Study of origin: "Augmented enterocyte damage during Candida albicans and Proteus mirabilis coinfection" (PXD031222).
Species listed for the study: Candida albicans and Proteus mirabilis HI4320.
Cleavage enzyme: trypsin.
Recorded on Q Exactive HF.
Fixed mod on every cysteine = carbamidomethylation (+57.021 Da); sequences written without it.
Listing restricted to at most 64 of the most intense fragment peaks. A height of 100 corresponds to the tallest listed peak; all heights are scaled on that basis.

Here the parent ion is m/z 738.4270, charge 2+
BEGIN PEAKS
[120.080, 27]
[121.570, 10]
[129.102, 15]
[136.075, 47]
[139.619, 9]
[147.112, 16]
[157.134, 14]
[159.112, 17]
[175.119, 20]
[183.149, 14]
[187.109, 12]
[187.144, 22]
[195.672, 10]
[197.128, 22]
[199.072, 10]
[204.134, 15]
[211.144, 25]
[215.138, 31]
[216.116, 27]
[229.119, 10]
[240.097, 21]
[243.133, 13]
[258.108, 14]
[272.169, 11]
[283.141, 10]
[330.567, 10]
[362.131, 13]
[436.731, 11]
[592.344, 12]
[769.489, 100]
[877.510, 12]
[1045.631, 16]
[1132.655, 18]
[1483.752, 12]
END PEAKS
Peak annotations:
- 175.119: y1 +R
- 769.489: y7
- 1045.631: y9 +YI
- 1132.655: y10 +S
- 215.138: b2 +LT
- 197.128: b2-H2O
- 187.144: a2
- 183.149: internal IP-CO
- 211.144: internal IP
- 136.075: imm(Y)
Best hit: LTESYIPLIASIR - 90%
Chemical formula: C68H114N16O20
Precursor mass error: -0.1 ppm
Matched intensity: 49%
Cleavages seen: 5 of 12
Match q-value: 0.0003
Source protein: Type VI secretion system baseplate subunit TssK (PMI0742, B4ET54)
Protein's organism: Proteus mirabilis
Precursor neutral mass: 1474.839 Da
Order taken from the database: L1-T2, Y5-I6, P7-I12